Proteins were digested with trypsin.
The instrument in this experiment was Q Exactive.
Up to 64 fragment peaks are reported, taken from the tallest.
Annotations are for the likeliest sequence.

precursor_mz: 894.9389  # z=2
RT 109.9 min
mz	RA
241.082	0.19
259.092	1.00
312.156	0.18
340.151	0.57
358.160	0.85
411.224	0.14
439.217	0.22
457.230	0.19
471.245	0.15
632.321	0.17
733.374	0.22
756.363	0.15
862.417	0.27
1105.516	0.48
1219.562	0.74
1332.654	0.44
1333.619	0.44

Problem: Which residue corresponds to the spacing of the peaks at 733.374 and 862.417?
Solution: A gap of 129.043 fits glutamate (E), residue mass 129.043.

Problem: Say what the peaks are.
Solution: 241.082 [b2-H2O], 259.092 [b2], 340.151 [b3-H2O], 358.160 [b3], 439.217 [b4-H2O], 457.230 [b4], 632.321 [y5], 733.374 [y6], 862.417 [y7], 1105.516 [y9], 1219.562 [y10], 1332.654 [y11]

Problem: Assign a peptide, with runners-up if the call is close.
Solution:
#1 EEVVINGWETEQVEK, almost certain

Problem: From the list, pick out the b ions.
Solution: b2, b3 and b4.

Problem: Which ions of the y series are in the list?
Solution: y5, y6, y7, y9, y10 and y11.